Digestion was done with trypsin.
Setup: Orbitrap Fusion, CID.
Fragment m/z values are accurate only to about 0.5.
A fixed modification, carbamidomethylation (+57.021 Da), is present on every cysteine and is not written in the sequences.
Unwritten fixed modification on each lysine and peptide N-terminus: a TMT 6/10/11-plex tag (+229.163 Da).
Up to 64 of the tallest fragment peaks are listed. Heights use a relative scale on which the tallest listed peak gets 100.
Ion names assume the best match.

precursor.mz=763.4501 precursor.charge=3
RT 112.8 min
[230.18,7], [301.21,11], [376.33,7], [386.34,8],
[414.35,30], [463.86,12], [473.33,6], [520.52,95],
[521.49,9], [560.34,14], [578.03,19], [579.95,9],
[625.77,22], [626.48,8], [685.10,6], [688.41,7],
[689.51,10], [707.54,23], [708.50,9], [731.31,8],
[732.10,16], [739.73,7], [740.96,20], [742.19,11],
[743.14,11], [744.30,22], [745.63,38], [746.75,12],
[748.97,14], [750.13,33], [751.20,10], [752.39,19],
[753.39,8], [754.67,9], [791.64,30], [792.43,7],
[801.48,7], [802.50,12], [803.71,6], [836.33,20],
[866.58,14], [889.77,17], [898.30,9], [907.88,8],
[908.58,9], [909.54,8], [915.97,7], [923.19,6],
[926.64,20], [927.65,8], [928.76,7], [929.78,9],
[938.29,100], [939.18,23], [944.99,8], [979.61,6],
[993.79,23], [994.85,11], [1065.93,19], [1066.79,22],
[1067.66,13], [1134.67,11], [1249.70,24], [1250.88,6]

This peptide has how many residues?
17 residues.

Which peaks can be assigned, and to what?
mz,ion
301.21,b1
376.33,y1
386.34,a2
414.35,b2
463.86,y6^2
473.33,y2
520.52,y7^2
578.03,y8^2
625.77,b10^2 or y15^3
689.51,b5-18
707.54,b5
708.50,b5 iso1
791.64,y12^2
889.77,y14^2
908.58,b15^2 or y6-18
926.64,y6
927.65,y6 iso1
938.29,y15^2
1134.67,b9
1249.70,b10
1250.88,b10 iso1

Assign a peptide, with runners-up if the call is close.
ALPPVPSQDDIPLSRPK (secure, 98%)

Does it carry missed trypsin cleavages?
No.

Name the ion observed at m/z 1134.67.
m/z 1134.67: b9, the first 9 residues (ALPPVPSQD), charge 1+.

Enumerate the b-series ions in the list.
b1, b2, b5, b9 and b10.